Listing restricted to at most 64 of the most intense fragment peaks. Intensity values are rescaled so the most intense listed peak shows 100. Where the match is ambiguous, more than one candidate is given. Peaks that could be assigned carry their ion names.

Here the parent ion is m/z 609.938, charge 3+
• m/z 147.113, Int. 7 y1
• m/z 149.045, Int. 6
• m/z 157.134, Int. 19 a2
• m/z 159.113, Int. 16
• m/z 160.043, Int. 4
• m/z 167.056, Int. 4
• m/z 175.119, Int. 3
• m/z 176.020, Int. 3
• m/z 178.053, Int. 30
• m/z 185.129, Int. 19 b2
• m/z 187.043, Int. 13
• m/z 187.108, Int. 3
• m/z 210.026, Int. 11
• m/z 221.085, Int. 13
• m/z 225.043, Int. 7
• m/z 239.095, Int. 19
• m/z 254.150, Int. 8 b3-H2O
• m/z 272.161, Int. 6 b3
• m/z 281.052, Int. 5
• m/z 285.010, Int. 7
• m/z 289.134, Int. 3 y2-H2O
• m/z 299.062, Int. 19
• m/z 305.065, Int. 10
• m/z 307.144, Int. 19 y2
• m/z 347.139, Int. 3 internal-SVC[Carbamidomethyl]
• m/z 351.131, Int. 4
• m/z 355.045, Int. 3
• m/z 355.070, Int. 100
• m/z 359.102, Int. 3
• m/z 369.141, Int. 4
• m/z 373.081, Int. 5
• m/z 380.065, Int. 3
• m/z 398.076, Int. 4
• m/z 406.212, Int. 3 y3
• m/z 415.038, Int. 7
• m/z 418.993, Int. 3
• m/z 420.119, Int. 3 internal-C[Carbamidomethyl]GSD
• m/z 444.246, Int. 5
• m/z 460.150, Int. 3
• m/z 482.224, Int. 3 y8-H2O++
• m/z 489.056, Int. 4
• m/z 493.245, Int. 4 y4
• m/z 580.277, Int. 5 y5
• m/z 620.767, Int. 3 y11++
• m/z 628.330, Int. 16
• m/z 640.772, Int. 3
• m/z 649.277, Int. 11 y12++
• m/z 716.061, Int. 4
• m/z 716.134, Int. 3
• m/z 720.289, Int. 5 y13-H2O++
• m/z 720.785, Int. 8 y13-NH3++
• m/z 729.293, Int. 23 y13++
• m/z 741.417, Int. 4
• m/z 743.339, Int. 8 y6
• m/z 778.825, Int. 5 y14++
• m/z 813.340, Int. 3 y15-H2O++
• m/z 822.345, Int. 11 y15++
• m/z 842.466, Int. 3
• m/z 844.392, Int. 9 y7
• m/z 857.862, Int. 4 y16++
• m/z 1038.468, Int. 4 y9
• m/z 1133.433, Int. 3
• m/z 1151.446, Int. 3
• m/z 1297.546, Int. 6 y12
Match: LASVC[Carbamidomethyl]GSDGHTYSSVC[Carbamidomethyl]K
Confidence: high
Other contenders: nothing close
Mods: carbamidomethylation on C5 and carbamidomethylation on C16 | Formula: C74H118N22O28S2 | Share of listed intensity explained: 36% | Bonds covered: 14 of 16 | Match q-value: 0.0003 | Species: Mus musculus | Measured neutral mass: 1826.792 Da | Peptide ends: one end was not made by the enzyme | Residues whose order the peaks leave open: S7-D8, G9-H10

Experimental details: Sample from Mus musculus. Recorded for this sample: material: cerebrospinal fluid. Protease for the digest: trypsin. These are HCD spectra acquired on Q Exactive HF.